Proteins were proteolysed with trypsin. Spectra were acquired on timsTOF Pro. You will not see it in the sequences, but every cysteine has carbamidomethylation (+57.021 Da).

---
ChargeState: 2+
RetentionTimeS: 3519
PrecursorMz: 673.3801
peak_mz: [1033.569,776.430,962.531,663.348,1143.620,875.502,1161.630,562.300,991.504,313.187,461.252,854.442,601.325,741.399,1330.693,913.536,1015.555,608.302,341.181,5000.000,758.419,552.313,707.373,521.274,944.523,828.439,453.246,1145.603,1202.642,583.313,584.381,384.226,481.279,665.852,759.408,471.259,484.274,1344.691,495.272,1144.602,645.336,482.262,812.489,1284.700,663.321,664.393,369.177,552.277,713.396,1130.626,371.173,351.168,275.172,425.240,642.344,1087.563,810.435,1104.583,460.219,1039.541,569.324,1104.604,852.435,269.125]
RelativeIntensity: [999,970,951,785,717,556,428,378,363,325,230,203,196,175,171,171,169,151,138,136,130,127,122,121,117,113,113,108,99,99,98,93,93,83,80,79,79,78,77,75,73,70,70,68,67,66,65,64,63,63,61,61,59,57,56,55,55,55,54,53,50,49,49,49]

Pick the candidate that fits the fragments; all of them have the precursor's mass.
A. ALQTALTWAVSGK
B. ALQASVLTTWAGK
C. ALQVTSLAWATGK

B: ALQASVLTTWAGK. The b and y ion matches total 3 for A, 12 for B and 4 for C.

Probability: 0.99
Peak annotations: 1033.569 -> y10; 776.430 -> y7; 962.531 -> y9; 663.348 -> y6; 1143.620 -> y11-18; 875.502 -> y8; 1161.630 -> y11; 562.300 -> y5; 313.187 -> b3; 461.252 -> y4; 1015.555 -> y10-18; 758.419 -> y7-18; 552.313 -> b6-18; 944.523 -> y9-18; 453.246 -> b5-18; 384.226 -> b4; 759.408 -> y7-17; 471.259 -> b5; 1144.602 -> y11-17; 645.336 -> y6-18; 275.172 -> y3; 460.219 -> int TTWA